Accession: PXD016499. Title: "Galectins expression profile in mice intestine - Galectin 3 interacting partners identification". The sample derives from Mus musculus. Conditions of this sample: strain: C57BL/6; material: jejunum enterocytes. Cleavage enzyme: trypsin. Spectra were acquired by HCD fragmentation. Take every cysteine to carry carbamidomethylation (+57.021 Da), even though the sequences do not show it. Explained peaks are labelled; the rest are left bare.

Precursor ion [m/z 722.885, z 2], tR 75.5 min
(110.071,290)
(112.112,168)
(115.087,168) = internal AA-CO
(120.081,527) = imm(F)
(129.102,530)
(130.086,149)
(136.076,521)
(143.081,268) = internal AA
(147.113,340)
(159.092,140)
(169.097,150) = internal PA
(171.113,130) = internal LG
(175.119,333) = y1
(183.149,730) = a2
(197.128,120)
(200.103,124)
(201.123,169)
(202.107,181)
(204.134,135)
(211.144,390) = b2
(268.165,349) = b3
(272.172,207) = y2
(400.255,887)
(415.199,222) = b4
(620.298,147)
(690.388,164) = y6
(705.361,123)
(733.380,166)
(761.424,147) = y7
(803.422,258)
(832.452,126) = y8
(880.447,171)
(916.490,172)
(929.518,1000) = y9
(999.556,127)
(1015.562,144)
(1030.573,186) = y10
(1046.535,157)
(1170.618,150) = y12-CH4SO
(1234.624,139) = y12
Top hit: [Delta:H(2)C(2)]-ALGM[Oxidation]TPAAFSALPR
Confidence: favoured
Neutral mass: 1443.755 Da